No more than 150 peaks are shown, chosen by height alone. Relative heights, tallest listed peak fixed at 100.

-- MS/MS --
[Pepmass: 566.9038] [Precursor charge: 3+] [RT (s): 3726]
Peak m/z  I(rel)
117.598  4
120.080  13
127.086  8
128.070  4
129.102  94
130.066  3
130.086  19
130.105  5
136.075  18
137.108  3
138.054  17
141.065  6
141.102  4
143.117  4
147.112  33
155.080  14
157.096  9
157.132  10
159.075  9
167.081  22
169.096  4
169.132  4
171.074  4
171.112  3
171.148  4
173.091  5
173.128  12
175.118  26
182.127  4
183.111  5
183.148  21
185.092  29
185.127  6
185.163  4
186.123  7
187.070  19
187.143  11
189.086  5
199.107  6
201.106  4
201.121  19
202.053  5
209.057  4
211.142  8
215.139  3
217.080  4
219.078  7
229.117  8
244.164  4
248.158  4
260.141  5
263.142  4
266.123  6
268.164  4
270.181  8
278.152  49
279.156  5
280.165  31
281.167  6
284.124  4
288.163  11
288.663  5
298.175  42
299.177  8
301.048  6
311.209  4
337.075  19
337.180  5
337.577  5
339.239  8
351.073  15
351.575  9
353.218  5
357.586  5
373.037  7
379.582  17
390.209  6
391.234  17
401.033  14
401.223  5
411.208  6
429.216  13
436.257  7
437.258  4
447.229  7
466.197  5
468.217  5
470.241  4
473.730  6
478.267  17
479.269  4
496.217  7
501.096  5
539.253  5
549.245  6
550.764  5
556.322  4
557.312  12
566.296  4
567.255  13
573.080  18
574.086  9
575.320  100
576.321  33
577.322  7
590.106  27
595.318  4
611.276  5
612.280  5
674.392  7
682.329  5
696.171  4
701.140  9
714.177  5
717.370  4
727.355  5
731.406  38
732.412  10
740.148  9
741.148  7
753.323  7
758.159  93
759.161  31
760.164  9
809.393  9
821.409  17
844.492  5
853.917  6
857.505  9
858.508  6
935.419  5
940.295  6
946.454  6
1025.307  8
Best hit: AM(ox)EGDQGPLGVPSIMK, carrying an iron(III) ion in place of three protons (+52.911 Da) at an undetermined site - very likely, 90%
Taxon: Nitrospira moscoviensis; Neutral mass: 1697.690 Da
Annotated peaks:
| m/z | ion |
|---|---|
| 575.320 | y5 |
| 129.102 | y1-H2O |
| 758.159 | b7 |
| 278.152 | y2 |
| 298.175 | internal PSI |
| 731.406 | y7 |
| 576.321 | y5 M+1 |
| 147.112 | y1 |
| 759.161 | b7 M+1 |
| 280.165 | internal PSI-H2O |
| 130.086 | y1-NH3 |
| 573.080 | b5 |
| 391.234 | y3 |
| 478.267 | y4 |
| 155.080 | b2-CH4SO |
| 401.033 | b3 |
| 429.216 | internal PSIM |
| 557.312 | y5-H2O |
| 288.163 | y5^2 |
| 732.412 | y7 M+1 |
| 740.148 | b7-H2O |
| 574.086 | b5 M+1 |
| 701.140 | b6 |
| 760.164 | b7 M+2 |
| 270.181 | internal LGV |
| 1025.307 | b10 |
| 299.177 | internal PSI M+1 |
| 674.392 | y6 |
| 219.078 | b2 |
| 373.037 | a3 |
| 577.322 | y5 M+2 |
| 741.148 | b7-H2O M+1 |
| 281.167 | internal PSI-H2O M+1 |
| 260.141 | y2-H2O |
| 130.105 | y1-H2O M+1 |
| 288.663 | y5^2 M+1 |
| 279.156 | y2 M+1 |
| 844.492 | y8 |
| 479.269 | y4 M+1 |
| 268.164 | internal GPL |

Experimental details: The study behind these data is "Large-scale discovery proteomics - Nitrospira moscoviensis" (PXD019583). The sample analysed here came from Nitrospira moscoviensis. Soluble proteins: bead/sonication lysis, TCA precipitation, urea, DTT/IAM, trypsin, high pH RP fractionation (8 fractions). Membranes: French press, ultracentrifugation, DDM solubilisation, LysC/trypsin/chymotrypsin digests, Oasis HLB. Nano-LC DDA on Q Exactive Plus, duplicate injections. Cleavage enzyme: trypsin.